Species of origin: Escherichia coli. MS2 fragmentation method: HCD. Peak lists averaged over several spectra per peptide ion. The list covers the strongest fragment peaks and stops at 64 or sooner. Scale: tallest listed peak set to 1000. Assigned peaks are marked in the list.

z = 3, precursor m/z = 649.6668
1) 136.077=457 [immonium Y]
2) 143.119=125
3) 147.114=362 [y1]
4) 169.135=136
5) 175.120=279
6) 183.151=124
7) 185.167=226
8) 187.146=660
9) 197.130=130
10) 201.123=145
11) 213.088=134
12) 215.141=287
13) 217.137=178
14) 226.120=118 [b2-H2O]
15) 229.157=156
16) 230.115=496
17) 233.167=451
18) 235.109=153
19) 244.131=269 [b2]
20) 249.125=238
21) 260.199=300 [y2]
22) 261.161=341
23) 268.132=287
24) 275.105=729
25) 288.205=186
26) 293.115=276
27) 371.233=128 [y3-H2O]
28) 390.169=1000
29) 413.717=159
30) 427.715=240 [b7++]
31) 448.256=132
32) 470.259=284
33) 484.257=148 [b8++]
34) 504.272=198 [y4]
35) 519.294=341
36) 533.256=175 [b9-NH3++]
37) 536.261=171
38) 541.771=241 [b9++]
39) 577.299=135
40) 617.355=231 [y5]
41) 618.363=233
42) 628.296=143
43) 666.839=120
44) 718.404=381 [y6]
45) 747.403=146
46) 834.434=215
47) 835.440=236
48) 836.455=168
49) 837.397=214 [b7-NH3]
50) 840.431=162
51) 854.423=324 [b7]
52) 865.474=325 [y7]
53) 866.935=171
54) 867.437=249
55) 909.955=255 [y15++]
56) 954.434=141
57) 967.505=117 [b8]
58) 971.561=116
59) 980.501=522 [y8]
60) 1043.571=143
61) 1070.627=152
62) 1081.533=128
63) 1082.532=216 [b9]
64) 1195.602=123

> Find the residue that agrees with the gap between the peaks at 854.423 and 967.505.
The match is leucine or isoleucine (L/I): gap 113.082, residue mass 113.084.

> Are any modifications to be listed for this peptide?
No, there is none to report.

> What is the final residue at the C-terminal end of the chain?
Lysine (K)

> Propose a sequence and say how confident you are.
KDGRYYAIDFTLDEIK [99%]

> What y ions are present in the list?
y1, y2, y4, y5, y6, y7, y8 and y15.

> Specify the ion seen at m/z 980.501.
Identity of m/z 980.501: y8 - the last 8 residues (DFTLDEIK), charge 1+.

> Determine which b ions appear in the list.
b2, b7, b8 and b9.

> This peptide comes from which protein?
Glycerophosphodiester phosphodiesterase, periplasmic (glpQ, P09394), residues 98 to 113.